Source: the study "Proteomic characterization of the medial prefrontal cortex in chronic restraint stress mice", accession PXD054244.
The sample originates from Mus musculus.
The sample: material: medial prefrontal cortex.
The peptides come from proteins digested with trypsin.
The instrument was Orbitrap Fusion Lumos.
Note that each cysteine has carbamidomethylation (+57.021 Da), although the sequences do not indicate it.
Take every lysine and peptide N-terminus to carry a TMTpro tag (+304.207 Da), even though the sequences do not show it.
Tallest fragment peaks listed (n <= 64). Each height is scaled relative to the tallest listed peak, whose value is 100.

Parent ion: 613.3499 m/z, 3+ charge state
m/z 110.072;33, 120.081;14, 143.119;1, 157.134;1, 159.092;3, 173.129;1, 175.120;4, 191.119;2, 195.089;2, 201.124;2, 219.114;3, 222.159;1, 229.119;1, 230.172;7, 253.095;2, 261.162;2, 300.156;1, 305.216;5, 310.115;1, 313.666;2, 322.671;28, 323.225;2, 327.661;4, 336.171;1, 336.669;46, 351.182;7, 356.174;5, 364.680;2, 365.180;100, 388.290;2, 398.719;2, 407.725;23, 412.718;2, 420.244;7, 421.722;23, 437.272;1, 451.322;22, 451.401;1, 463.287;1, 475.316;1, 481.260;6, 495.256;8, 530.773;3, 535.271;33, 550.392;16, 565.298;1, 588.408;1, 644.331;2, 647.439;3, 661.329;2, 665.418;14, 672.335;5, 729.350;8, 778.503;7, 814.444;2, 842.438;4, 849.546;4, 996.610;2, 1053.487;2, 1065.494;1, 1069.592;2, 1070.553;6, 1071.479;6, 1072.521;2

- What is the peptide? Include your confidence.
  DDHGLFALDVK [confident]

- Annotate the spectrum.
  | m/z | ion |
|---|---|
| 451.322 | y1 |
| 550.392 | y2 |
| 665.418 | y3 |
| 778.503 | y4 |
| 849.546 | y5 |
| 996.610 | y6 |
| 420.244 | b1 |
| 535.271 | b2 |
| 672.335 | b3 |
| 336.669 | b3²⁺ |
| 729.350 | b4 |
| 365.180 | b4²⁺ |
| 842.438 | b5 |
| 421.722 | b5²⁺ |
| 495.256 | b6²⁺ |
| 530.773 | b7²⁺ |
| 327.661 | b3-H2O²⁺ |
| 356.174 | b4-H2O²⁺ |
| 412.718 | b5-H2O²⁺ |
| 644.331 | a3 |
| 814.444 | a5 |
| 191.119 | internal FA-CO |
| 195.089 | internal HG |
| 201.124 | internal LD-CO |
| 219.114 | internal FA |
| 229.119 | internal LD |
| 253.095 | internal DH |
| 261.162 | internal LF |
| 300.156 | internal ALD |
| 310.115 | internal DHG |
| 110.072 | Imm-H |
| 120.081 | Imm-F |
| 305.216 | whole tag |

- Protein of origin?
  Protocadherin 17 (Pcdh17, Q5HZI5), residues 175 to 185.

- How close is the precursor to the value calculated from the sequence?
  Using the theoretical m/z of 613.3483, one obtains an error of +2.6 ppm.

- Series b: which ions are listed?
  b1, b2, b3, b4, b5, b6 and b7.